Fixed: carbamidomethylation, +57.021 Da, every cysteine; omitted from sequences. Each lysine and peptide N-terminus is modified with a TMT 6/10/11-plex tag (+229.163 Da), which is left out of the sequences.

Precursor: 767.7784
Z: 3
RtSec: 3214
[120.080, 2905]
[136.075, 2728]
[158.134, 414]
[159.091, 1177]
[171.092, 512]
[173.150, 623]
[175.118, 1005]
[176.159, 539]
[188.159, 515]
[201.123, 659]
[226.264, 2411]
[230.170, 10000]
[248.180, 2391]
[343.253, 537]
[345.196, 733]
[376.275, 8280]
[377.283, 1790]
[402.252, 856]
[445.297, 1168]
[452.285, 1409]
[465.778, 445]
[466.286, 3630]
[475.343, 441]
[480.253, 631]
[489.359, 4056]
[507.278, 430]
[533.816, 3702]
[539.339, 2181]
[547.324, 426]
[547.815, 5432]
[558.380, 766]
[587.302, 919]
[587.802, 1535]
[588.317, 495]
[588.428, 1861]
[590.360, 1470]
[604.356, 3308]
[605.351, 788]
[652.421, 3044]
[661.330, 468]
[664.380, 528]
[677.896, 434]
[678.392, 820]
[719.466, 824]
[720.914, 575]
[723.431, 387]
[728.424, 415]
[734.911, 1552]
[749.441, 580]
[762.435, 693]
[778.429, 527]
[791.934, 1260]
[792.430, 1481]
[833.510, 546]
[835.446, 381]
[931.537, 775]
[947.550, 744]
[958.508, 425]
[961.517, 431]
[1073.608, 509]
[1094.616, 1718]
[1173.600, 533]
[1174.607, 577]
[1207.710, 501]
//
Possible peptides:
1) DKTQYIFNNMVLK (99%)
PTMs: only the fixed ones
Calculated monoisotopic mass: 2300.3171 Da
Cleavages seen: 11 of 12
From protein: Alpha-mannosidase 2 (MAN2A1, Q16706)
Position in protein: 190-202
Organism: Homo sapiens
Observed mass: 2300.313 Da
Order not shown by the fragments: K2-T3
Fragment annotation:
mz,ion
230.170,tag ion
376.275,y1
547.815,b5^2
489.359,y2
466.286,b4^2
604.356,b6^2
120.080,F immonium
136.075,Y immonium
588.428,y3
1094.616,b5
734.911,b8^2
792.430,b9^2 iso1
791.934,b9^2
402.252,b3^2
719.466,y4
947.550,y6
345.196,b1
833.510,y5
1207.710,b6
677.896,b7^2

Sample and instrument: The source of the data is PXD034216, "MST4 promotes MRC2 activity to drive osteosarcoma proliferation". Sample from Homo sapiens. Sample conditions: strain: SaOS-2; material: osteosarcoma cells; tmt mix: MST4 overexpression and empty vector control, three replicates each. Digestion enzyme: trypsin. Acquired on Orbitrap Fusion with HCD.